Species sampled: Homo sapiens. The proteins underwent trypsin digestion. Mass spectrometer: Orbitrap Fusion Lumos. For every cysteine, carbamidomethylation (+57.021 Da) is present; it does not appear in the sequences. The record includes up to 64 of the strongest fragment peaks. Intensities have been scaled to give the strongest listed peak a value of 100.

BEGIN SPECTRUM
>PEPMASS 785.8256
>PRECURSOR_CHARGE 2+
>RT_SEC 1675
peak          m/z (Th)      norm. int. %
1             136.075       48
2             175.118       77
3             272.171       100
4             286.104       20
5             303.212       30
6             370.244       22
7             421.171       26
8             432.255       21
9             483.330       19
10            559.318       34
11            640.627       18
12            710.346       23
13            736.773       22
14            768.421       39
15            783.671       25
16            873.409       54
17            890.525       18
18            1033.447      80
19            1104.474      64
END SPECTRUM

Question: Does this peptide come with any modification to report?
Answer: No, nothing to report.

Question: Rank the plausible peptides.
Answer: ESSYACYYDEKR
Confidence: secure, 99%

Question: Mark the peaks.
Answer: 136.075 Y immonium | 175.118 y1 | 286.104 b3-H2O | 303.212 y2 | 432.255 y3 | 710.346 y5 | 873.409 y6 | 1033.447 y7 | 1104.474 y8

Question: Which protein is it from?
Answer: Legumain (LGMN, Q99538), residues 214 to 225.